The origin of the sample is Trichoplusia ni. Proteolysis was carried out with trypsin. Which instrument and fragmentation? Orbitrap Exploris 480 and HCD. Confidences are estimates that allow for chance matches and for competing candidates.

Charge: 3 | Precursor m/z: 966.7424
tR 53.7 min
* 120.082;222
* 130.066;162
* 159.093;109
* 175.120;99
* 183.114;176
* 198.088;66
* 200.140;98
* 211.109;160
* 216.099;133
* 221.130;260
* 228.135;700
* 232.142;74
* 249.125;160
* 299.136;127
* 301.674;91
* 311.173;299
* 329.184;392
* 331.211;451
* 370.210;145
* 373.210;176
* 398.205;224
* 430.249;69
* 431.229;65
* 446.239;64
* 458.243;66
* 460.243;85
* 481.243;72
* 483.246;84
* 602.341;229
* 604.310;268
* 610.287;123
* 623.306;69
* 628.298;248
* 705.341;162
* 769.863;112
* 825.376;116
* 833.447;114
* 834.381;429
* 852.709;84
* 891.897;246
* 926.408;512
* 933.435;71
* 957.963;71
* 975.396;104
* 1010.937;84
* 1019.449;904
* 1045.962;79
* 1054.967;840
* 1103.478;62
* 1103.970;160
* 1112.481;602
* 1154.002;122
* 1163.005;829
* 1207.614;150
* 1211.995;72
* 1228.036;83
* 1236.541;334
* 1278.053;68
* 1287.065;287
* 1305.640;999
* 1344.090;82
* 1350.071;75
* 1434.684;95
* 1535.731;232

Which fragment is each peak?
1019.449 [y(17)-98^2+]; 1054.967 [y(18)-98^2+]; 1163.005 [y(20)-98^2+]; 228.135 [b(2)]; 1112.481 [y(19)-98^2+]; 926.408 [y(16)-98^2+]; 331.211 [y(3)]; 834.381 [y(14)^2+]; 329.184 [b(3)]; 1236.541 [y(21)-98^2+]; 311.173 [b(3)-18]; 1287.065 [y(22)-98^2+]; 604.310 [y(10)^2+]; 221.130 [int(TF-28)]; 891.897 [y(15)^2+]; 602.341 [y(5)]; 120.082 [immonium F]; 705.341 [y(12)^2+]; 249.125 [int(TF)]; 211.109 [b(2)-17]; 1207.614 [y(10)]; 216.099 [int(NT)]; 825.376 [y(14)-18^2+]; 769.863 [y(13)^2+]; 159.093 [immonium W]; 975.396 [y(16)^2+]; 175.120 [y(1)]; 200.140 [a(2)]; 301.674 [y(5)^2+]; 483.246 [y(8)^2+]; 1344.090 [y(23)-98^2+]; 232.142 [y(2)]; 1211.995 [y(20)^2+]; 458.243 [b(4)-18]; 198.088 [int(NT-18)]; 446.239 [y(4)]

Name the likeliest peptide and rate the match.
1) LNTFTDAWS(+79.97)DEESDLEFTDRDVGR: 99%

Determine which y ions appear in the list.
y1, y2, y3, y4, y5, y8, y10, y12, y13, y14, y15, y16 and y20.